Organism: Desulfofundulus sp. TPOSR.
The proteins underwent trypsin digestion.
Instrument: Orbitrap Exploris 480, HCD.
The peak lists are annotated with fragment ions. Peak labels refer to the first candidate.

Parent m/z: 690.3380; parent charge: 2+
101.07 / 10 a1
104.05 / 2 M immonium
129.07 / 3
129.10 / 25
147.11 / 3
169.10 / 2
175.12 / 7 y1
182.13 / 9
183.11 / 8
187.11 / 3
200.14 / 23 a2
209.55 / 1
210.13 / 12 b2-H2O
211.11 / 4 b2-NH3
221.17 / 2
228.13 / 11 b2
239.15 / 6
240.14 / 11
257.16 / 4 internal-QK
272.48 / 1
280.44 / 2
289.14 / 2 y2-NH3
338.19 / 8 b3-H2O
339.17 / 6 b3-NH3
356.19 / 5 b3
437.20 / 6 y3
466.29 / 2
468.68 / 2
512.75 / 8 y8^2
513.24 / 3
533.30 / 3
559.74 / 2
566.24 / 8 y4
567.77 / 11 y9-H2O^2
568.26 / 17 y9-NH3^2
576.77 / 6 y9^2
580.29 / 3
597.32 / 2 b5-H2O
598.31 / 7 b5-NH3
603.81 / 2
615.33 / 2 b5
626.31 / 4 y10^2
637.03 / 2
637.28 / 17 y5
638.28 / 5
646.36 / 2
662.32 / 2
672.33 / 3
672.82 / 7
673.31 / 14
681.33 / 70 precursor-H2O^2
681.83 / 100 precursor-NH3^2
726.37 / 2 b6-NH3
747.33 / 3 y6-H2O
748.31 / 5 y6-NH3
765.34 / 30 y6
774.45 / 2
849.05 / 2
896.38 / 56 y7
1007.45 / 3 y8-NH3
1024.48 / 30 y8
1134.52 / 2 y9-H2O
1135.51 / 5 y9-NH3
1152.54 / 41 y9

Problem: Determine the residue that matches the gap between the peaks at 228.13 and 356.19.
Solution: They sit 128.06 apart, and that matches glutamine (Q) (residue mass 128.06).

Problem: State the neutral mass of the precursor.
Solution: That works out to 1378.661 Da: (m/z − 1.00728) × 2.

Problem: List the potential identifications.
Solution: QVQKMQAEMMR, 0.99

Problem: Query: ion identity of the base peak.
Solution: m/z: 681.83 | Ion: precursor-NH3^2 | Description: the whole peptide after loss of ammonia